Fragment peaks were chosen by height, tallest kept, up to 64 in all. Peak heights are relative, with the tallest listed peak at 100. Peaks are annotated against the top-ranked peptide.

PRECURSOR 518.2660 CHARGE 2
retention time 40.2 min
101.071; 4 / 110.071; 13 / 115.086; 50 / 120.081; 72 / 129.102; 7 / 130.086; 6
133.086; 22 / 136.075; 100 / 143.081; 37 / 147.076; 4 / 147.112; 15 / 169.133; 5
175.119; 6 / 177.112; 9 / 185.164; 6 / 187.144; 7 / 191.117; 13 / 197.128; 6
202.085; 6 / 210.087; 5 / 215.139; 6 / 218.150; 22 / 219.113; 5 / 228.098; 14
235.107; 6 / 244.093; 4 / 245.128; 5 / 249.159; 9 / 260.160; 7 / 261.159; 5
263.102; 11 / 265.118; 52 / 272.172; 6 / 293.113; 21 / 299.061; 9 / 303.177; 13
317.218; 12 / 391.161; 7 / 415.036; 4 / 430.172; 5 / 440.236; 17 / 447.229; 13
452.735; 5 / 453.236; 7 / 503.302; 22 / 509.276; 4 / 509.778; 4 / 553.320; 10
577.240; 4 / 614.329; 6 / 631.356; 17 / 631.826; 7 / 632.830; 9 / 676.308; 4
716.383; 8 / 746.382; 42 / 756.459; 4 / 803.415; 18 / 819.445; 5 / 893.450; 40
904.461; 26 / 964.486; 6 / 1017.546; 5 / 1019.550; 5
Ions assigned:
- 147.112: y1 +K
- 218.150: y2 +A
- 317.218: y3 +V
- 503.302: y4 +W
- 631.356: y5 +Q
- 746.382: y6 +D
- 893.450: y7 +F
- 447.229: y7^2
- 964.486: y8 +A
- 143.081: b2 +AA
- 129.102: y1-H2O
- 130.086: y1-NH3
- 614.329: y5-NH3
- 115.086: a2
- 391.161: internal-FDQ
- 430.172: internal-DQW
- 577.240: internal-FDQW
- 101.071: Q immonium
- 120.081: F immonium
Best candidate: AAFDQWVAK
P(correct): 0.99
Could also be: none in contention
Calculated mass: 1034.5185 Da | Error: -1.0 ppm | Protein match: Cytochrome bo(3) ubiquinol oxidase subunit 2 (cyoA, P0ABJ1) | Position in protein: 229-237

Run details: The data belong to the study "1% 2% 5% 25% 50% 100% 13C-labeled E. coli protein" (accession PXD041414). Sample species: Escherichia coli. The protease used was trypsin. These are HCD spectra acquired on Orbitrap Fusion.